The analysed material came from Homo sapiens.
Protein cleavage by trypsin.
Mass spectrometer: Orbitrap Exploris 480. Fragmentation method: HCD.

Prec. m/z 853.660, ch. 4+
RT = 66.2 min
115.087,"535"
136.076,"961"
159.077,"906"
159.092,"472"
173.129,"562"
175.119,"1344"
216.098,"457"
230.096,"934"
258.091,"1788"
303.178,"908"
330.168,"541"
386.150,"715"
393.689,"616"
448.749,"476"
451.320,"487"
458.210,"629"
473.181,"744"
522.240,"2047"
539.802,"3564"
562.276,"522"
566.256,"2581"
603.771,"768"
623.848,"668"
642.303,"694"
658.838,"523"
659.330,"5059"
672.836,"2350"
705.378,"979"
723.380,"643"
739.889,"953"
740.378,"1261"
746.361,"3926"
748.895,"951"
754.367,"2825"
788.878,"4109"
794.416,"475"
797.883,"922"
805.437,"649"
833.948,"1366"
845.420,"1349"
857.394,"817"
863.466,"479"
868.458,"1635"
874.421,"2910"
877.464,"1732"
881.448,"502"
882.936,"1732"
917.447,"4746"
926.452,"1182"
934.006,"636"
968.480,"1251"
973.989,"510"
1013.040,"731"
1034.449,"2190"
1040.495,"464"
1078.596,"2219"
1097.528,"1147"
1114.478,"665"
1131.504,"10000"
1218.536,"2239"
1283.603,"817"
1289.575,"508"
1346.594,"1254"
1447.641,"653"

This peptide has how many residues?
It has 29 residues.

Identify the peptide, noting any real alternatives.
[+304.2071]-GSFSGRLS[+79.9663]PAYSLGSLTGASPC[+57.0215]QSPC[+57.0215]VQR
Est. probability: 95%
Alternatives: nothing close

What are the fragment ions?
1131.50 [y9], 659.33 [y5], 917.45 [b15-H2O^2], 788.88 [b12-H2O^2], 746.36 [y6], 539.80 [b8-H3PO4^2], 874.42 [y7], 754.37 [b11^2], 566.26 [y9^2], 672.84 [b10^2], 1218.54 [y10], 1078.60 [b8-H3PO4], 1034.45 [y8], 258.09 [PC[+57.0215] internal], 877.46 [b15-H3PO4^2], 882.94 [b14^2], 833.95 [b14-H3PO4^2], 845.42 [b13-H2O^2], 175.12 [y1], 1346.59 [y12], 926.45 [b15^2], 705.38 [b11-H3PO4^2], 136.08 [imm(Y)], 748.90 [b12-H3PO4^2], 230.10 [PC[+57.0215]-CO internal], 797.88 [b12^2], 303.18 [y2], 159.08 [TG internal], 857.39 [y7-NH3], 473.18 [SPC[+57.0215]Q internal], 1013.04 [b18-H3PO4^2], 386.15 [PC[+57.0215]Q internal], 642.30 [y5-NH3], 623.85 [b10-H3PO4^2], 1114.48 [y9-NH3], 1447.64 [y13], 805.44 [b13-H3PO4^2], 934.01 [b16-H3PO4^2], 330.17 [y5^2], 562.28 [y4], 973.99 [b16-H2O^2], 1289.58 [y11], 448.75 [b6^2], 216.10 [QS internal]

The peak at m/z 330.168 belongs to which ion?
Assignment for m/z 330.168: y5^2, i.e. the last 5 residues (PCVQR), charge 2+.

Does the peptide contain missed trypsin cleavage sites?
Missed cleavages: 1; C-terminal to R6.

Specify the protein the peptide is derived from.
Pleckstrin homology-like domain family B member 1 (PHLDB1, Q86UU1), residues 532 to 560.

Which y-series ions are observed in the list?
y1, y2, y4, y5, y6, y7, y8, y9, y10, y11, y12 and y13.